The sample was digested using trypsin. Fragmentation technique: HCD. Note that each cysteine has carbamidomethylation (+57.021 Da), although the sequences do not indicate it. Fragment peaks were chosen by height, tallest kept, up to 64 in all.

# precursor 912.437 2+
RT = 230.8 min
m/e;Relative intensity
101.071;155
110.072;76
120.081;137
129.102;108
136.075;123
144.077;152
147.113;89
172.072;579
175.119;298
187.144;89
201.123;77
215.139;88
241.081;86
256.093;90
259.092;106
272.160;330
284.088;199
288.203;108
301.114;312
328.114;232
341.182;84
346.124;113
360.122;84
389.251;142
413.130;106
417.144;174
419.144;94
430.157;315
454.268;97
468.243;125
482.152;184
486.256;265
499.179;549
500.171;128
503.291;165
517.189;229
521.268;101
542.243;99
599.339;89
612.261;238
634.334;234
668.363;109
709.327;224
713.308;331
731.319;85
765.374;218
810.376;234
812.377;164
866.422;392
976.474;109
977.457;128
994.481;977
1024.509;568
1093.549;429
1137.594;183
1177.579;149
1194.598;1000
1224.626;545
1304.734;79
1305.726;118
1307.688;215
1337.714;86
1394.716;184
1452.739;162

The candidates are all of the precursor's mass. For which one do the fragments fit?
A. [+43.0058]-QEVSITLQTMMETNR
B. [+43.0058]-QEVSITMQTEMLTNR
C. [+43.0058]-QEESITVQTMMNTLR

Choose C, [+43.0058]-QEESITVQTMMNTLR. Matched b and y ions stand at 3 for A, 5 for B and 17 for C.

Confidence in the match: secure, 99%
Identified fragments:
mz,ion
1194.598,y10
994.481,y8
172.072,b1
499.179,b4-H2O
1093.549,y9
866.422,y7
713.308,b6-H2O
430.157,b3
301.114,b2
175.119,y1
612.261,b5-H2O
634.334,y5
328.114,EES-H2O internal
517.189,b4
765.374,y6
1307.688,y11
284.088,b2-NH3
1394.716,y12
503.291,y4
812.377,b7-H2O
101.071,immonium Q
144.077,a1
1177.579,y10-NH3
389.251,y3
977.457,y8-NH3
346.124,EES internal
976.474,y8-H2O
288.203,y2
413.130,b3-NH3
259.092,EE internal
187.144,IT-CO internal
215.139,IT internal
241.081,EE-H2O internal
731.319,b6
201.123,SI internal